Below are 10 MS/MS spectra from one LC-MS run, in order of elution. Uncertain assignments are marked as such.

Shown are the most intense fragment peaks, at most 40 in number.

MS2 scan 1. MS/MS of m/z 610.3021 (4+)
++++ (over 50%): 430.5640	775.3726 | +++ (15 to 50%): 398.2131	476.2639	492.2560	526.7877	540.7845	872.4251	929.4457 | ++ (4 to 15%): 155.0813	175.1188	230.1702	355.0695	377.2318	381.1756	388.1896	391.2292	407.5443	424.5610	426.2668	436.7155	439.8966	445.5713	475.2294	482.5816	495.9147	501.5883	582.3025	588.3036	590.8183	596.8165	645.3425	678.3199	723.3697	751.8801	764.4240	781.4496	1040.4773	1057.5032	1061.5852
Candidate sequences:
* (+229.16)-RGPP(+15.99)GAP(+15.99)GEM(+15.99)GPQGPPGEP(+15.99)GFR (prob. 30%)
* (+229.16)-RGPP(+15.99)GAP(+15.99)GEMGP(+15.99)QGPPGEP(+15.99)GFR (prob. 5%)
Precursor neutral mass: 2437.179 Da
Identified fragments, assuming the first: y1 at 175.1188, y4 at 492.2560, y6 at 678.3199, y7 at 775.3726, y7^2 at 388.1896, y8 at 872.4251, y8^2 at 436.7155, y9 at 929.4457, y10 at 1057.5032, b6 at 781.4496, b6^2 at 391.2292, b8^2 at 476.2639, b9^2 at 540.7845, y4-NH3 at 475.2294, y10-NH3 at 1040.4773, b2-NH3 at 426.2668, b6-NH3 at 764.4240, internal-GP at 155.0813, internal-PPGE at 381.1756, cleaved tag at 230.1702

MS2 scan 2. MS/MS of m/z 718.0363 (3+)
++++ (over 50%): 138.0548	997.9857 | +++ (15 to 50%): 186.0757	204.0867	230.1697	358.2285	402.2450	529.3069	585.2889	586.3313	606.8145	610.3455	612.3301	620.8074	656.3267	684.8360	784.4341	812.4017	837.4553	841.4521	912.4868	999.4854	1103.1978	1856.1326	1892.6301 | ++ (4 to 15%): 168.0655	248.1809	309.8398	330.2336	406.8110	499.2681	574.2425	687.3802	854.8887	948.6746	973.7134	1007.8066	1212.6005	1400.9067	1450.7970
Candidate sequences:
* (+229.16)-GERGPP(+15.99)GESGAAGPTGPIGSR (prob. 35%)
Precursor neutral mass: 2151.087 Da
Identified fragments: y5 at 529.3069, y6 at 586.3313, y7 at 687.3802, y8 at 784.4341, y9 at 841.4521, y10 at 912.4868, b10^2 at 585.2889, b11^2 at 620.8074, b12^2 at 656.3267, b13^2 at 684.8360, b16^2 at 812.4017, b4-NH3 at 612.3301, cleaved tag at 230.1697

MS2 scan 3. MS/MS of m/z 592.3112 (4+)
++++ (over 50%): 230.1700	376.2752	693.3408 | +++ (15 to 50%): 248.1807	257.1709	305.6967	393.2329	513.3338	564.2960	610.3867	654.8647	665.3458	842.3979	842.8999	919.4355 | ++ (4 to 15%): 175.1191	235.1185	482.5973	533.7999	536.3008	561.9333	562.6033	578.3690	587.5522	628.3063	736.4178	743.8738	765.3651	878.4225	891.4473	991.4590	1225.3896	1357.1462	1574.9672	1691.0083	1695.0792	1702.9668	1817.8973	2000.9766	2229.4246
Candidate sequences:
* (+229.16)-YNGEPEHIERNDAPHK(+229.16) isolated at M+2 (prob. 99%)
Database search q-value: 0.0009
Taxon: Homo sapiens
Precursor neutral mass: 2365.216 Da (M+2 peak)
Identified fragments: y1 at 376.2752, y2 at 513.3338, y2^2 at 257.1709, y3 at 610.3867, y3^2 at 305.6967, y7^2 at 533.7999, y9^2 at 654.8647, y10^3 at 482.5973, b1 at 393.2329, b3 at 564.2960, b4 at 693.3408, b6 at 919.4355, b12^2 at 842.3979, b12^3 at 561.9333, a3 at 536.3008, a4 at 665.3458, prec-NH3^4 at 587.5522, internal-PH at 235.1185, cleaved tag at 230.1700, b12^2 13C at 842.8999

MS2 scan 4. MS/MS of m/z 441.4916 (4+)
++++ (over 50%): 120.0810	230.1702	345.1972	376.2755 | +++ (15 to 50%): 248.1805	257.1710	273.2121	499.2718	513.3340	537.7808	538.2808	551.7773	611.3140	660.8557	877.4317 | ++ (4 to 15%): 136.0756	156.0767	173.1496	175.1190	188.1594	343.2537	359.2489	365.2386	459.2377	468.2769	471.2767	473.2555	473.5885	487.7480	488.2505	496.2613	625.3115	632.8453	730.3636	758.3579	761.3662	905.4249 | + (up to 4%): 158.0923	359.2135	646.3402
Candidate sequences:
* (+229.16)-DPGFDRGQFHK(+229.16) isolated at M+1 (prob. 99%)
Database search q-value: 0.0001
Taxon: Homo sapiens
Precursor neutral mass: 1761.937 Da (M+1 peak)
Identified fragments: y1 at 376.2755, y2 at 513.3340, y2^2 at 257.1710, y9^2 at 660.8557, y10^3 at 473.2555, b1 at 345.1972, b3 at 499.2718, b4 at 646.3402, b5 at 761.3662, b6^2 at 459.2377, b7^2 at 487.7480, b8^2 at 551.7773, b9^2 at 625.3115, y1-NH3 at 359.2489, a3 at 471.2767, imm(F) at 120.0810, cleaved tag at 230.1702, y10^3 13C at 473.5885, b7^2 13C at 488.2505

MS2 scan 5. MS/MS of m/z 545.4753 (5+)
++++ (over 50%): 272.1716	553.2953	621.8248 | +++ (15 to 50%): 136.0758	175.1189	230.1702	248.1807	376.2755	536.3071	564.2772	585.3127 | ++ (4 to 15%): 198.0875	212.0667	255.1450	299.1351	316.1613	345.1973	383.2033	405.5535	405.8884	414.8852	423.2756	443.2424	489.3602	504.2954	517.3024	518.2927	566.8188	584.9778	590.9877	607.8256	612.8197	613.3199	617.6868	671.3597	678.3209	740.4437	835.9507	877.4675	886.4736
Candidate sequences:
* (+229.16)-DQTIRFDHVITNM(+15.99)NNNYEPR isolated at M+1 (prob. 75%)
* (+229.16)-DQTIRFDHVITN(+0.98)M(+15.99)NNNYEPR (prob. 5%)
* (+229.16)-DQTIRFDHVITNM(+15.99)NN(+0.98)NYEPR (prob. 5%)
Taxon: Homo sapiens
Precursor neutral mass: 2722.340 Da (M+1 peak)
Identified fragments, assuming the first: y1 at 175.1189, y2 at 272.1716, y4 at 564.2772, y5 at 678.3209, b1 at 345.1973, b7^2 at 553.2953, b8^2 at 621.8248, b8^3 at 414.8852, b9^2 at 671.3597, y2-NH3 at 255.1450, y3-H2O at 383.2033, b8-H2O^2 at 612.8197, imm(Y) at 136.0758, cleaved tag at 230.1702, b8-H2O^2 13C at 613.3199

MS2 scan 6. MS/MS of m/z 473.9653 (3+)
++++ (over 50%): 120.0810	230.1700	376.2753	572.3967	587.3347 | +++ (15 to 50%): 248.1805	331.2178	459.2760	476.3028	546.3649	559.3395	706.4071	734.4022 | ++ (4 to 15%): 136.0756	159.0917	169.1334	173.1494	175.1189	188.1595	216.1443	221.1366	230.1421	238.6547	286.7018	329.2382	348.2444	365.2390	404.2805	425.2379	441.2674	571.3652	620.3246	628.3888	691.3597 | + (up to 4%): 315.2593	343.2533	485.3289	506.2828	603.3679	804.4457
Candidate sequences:
* (+229.16)-TQQFIPVK(+229.16) isolated at M+1 (prob. 99%)
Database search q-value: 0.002
Precursor neutral mass: 1418.874 Da (M+1 peak)
Identified fragments: y1 at 376.2753, y3 at 572.3967, y3^2 at 286.7018, b1 at 331.2178, b2 at 459.2760, b3 at 587.3347, b4 at 734.4022, b2-H2O at 441.2674, a3 at 559.3395, a4 at 706.4071, imm(F) at 120.0810, cleaved tag at 230.1700

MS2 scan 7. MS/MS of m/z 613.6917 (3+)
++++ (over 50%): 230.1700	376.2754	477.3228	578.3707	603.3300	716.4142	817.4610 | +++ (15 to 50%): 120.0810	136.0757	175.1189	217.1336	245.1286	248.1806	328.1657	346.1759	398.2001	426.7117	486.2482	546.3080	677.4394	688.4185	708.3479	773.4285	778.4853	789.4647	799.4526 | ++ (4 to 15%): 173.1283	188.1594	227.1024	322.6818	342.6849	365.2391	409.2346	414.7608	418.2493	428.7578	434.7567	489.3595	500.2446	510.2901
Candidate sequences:
* (+229.16)-STQGLTPFTVTTK(+229.16) (prob. 99%)
Precursor mass error: -1.2 ppm
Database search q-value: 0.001
Taxon: Homo sapiens
Precursor neutral mass: 1838.053 Da
Identified fragments: y1 at 376.2754, y2 at 477.3228, y3 at 578.3707, y4 at 677.4394, y5 at 778.4853, b2 at 418.2493, b3 at 546.3080, b4 at 603.3300, b5 at 716.4142, b6 at 817.4610, b6-H2O at 799.4526, a5 at 688.4185, a6 at 789.4647, internal-PF-CO at 217.1336, internal-PF at 245.1286, internal-TPF-H2O at 328.1657, internal-TPF at 346.1759, imm(F) at 120.0810, cleaved tag at 230.1700

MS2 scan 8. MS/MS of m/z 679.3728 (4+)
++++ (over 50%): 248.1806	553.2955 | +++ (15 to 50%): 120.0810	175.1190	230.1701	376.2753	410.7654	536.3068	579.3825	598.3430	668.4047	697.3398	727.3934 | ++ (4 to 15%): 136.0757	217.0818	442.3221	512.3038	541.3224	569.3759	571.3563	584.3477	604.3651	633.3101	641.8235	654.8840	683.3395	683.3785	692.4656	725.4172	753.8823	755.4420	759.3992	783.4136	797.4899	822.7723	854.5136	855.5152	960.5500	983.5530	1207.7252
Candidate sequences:
* (+229.16)-GPQTGGISGLDSFGNLEVSPPVTVR isolated at M+1 (prob. 85%)
* (+229.16)-GPQTGGISGLDSFGN(+0.98)LEVSPPVTVR (prob. 5%)
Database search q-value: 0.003
Taxon: Homo sapiens
Precursor neutral mass: 2713.462 Da (M+1 peak)
Identified fragments, assuming the first: y1 at 175.1190, y5 at 571.3563, y6 at 668.4047, y7 at 755.4420, y8 at 854.5136, y9 at 983.5530, b3 at 512.3038, b6 at 727.3934, imm(F) at 120.0810, cleaved tag at 230.1701, y8 13C at 855.5152

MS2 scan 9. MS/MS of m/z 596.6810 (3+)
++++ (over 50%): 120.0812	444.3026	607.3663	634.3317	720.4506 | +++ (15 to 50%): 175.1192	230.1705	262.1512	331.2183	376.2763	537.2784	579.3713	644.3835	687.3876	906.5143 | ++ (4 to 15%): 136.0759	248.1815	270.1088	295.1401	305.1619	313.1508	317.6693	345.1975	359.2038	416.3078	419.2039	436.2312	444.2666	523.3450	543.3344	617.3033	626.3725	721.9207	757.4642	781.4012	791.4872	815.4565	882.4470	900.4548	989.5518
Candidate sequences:
* (+229.16)-DVVTLLAEGLRESR isolated at M+1 (prob. 99%)
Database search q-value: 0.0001
Taxon: Homo sapiens
Precursor neutral mass: 1787.021 Da (M+1 peak)
Identified fragments: y1 at 175.1192, y2 at 262.1512, y6^2 at 359.2038, y13^2 at 721.9207, b1 at 345.1975, b2 at 444.2666, b3 at 543.3344, b4 at 644.3835, b5 at 757.4642, y8-NH3 at 900.4548, b4-H2O at 626.3725, cleaved tag at 230.1705

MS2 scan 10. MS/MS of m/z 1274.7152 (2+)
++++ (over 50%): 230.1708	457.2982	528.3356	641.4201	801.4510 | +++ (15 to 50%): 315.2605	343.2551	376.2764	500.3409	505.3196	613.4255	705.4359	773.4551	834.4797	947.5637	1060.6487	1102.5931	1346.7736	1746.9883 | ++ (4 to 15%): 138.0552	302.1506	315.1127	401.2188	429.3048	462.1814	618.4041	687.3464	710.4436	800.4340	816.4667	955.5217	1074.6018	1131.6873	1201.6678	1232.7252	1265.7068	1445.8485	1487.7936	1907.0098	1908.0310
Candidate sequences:
* (+229.16)-LNAIC(+57.02)PGFVNTAILESIEK(+229.16) isolated at M+1 (prob. 99%)
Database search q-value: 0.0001
Taxon: Homo sapiens
Precursor neutral mass: 2547.416 Da (M+1 peak)
Identified fragments: y1 at 376.2764, y2 at 505.3196, y3 at 618.4041, y4 at 705.4359, y5 at 834.4797, y6 at 947.5637, y7 at 1060.6487, y8 at 1131.6873, y9 at 1232.7252, y10 at 1346.7736, y11 at 1445.8485, y14 at 1746.9883, y15 at 1907.0098, b1 at 343.2551, b2 at 457.2982, b3 at 528.3356, b4 at 641.4201, b5 at 801.4510, b7 at 955.5217, b8 at 1102.5931, b9 at 1201.6678, b12 at 1487.7936, y5-H2O at 816.4667, a1 at 315.2605, a2 at 429.3048, a3 at 500.3409, a4 at 613.4255, a5 at 773.4551, a8 at 1074.6018, prec-NH3^2 at 1265.7068, internal-PGF at 302.1506, internal-C(+57.02)PG at 315.1127, internal-PGFV at 401.2188, internal-C(+57.02)PGF at 462.1814, cleaved tag at 230.1708

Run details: Species of origin: Homo sapiens. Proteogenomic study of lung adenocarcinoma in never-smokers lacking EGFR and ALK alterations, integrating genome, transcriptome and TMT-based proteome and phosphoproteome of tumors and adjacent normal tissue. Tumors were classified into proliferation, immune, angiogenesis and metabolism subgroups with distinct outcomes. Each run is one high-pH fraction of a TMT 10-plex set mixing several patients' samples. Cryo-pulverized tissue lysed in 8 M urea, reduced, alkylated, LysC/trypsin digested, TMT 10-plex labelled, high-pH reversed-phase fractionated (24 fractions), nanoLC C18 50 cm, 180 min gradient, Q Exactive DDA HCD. Experimental condition: material: lung tissue; clinical group: never-smoker lung adenocarcinoma without EGFR or ALK alteration; extract: tryptic peptides, high-pH reversed-phase fraction, global proteome; fraction: 17. Protein cleavage by trypsin. How were the spectra acquired? On Q Exactive, using HCD.